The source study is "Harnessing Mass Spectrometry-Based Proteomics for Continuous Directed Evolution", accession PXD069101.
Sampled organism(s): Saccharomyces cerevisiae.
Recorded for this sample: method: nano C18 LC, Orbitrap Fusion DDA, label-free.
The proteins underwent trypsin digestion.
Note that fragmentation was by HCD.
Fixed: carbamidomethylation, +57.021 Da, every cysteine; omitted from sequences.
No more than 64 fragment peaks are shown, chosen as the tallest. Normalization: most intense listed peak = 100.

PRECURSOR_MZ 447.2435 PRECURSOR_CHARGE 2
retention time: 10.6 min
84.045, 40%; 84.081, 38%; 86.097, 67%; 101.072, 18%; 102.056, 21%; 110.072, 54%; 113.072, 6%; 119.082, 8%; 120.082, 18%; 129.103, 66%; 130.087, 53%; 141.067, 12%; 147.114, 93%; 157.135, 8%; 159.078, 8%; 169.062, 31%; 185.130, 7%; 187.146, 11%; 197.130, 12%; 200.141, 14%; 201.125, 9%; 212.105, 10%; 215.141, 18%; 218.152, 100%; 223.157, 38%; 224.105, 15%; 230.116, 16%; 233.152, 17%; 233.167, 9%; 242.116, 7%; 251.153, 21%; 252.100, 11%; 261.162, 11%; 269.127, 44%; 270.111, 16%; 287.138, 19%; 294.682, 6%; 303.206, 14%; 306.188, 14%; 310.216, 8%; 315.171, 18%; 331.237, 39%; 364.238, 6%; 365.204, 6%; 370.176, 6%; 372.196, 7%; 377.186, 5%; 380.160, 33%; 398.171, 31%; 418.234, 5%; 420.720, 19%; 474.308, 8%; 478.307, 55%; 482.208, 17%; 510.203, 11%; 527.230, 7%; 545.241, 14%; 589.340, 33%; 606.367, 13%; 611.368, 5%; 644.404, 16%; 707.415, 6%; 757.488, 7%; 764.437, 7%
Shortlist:
1) EGTQFLAK (confidence 0.99)
Modified residues: none; Elemental formula: C40H64N10O13; Monoisotopic mass: 892.4654 Da; Matched intensity: 68%; Bond coverage: 7 of 7; Organism: Saccharomyces cerevisiae
Peak labels:
84.045,immonium E-H2O
84.081,immonium K-NH3
86.097,immonium L/I
101.072,immonium Q
102.056,a(1)+
120.082,immonium F
129.103,y(1)-H2O+
130.087,y(1)-NH3+
147.114,y(1)+
157.135,LA-CO internal
159.078,a(2)+
169.062,b(2)-H2O+
185.130,LA internal
200.141,y(2)-H2O+
201.125,y(2)-NH3+
212.105,TQ-H2O internal
218.152,y(2)+
230.116,TQ internal
233.167,FL-CO internal
261.162,FL internal
269.127,GTQ-H2O internal
270.111,b(3)-H2O+
287.138,GTQ internal
331.237,y(3)+
377.186,TQF internal
398.171,b(4)-H2O+
478.307,y(4)+
545.241,b(5)-H2O+
589.340,y(5)-NH3+
606.367,y(5)+
707.415,y(6)+
764.437,y(7)+
Likely also present: HIIIDGVK (2+), giving b(2)+ 251.153, y(3)+ 303.206, b(3)+ 364.238, y(4)+ 418.234, y(6)+ 644.404, y(7)+ 757.488